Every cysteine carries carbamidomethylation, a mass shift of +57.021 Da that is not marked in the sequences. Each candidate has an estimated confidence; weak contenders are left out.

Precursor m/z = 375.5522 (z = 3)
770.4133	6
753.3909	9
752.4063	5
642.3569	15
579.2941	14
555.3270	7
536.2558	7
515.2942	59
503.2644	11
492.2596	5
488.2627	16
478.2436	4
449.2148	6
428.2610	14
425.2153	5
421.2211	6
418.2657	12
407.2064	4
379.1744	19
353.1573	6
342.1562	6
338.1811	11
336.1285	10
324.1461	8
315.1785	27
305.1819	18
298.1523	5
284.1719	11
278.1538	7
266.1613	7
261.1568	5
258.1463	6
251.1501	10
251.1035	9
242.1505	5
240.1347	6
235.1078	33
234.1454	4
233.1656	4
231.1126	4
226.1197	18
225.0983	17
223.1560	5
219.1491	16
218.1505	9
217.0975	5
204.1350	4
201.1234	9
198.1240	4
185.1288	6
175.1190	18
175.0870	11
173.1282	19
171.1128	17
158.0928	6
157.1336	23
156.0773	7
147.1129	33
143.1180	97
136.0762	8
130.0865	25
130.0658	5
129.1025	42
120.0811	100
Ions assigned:
m/z 129.1025: y1-H2O
m/z 130.0865: y1-NH3
m/z 147.1129: y1
m/z 157.1336: a2
m/z 185.1288: b2
m/z 201.1234: y2-NH3
m/z 218.1505: y2
m/z 242.1505: b3
m/z 305.1819: y3
m/z 418.2657: y4
m/z 555.3270: y5
m/z 642.3569: y6
m/z 752.4063: y7-H2O
m/z 753.3909: y7-NH3
m/z 770.4133: y7
Plausible peptides: {"LAGLQSHLSAK": "99%"}
Elemental formula: C49H85N15O15; Theoretical neutral mass: 1123.6350 Da; Bond coverage: 9 of 10; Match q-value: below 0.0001

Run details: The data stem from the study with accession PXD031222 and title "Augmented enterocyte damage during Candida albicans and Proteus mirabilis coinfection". The study covers Candida albicans and Proteus mirabilis HI4320. Recorded for this sample: strain: HI4320; medium: KBM cell culture medium; treatment: none (unconditioned medium); time: 5 h. The proteins had been digested by trypsin. Source instrument: Q Exactive HF.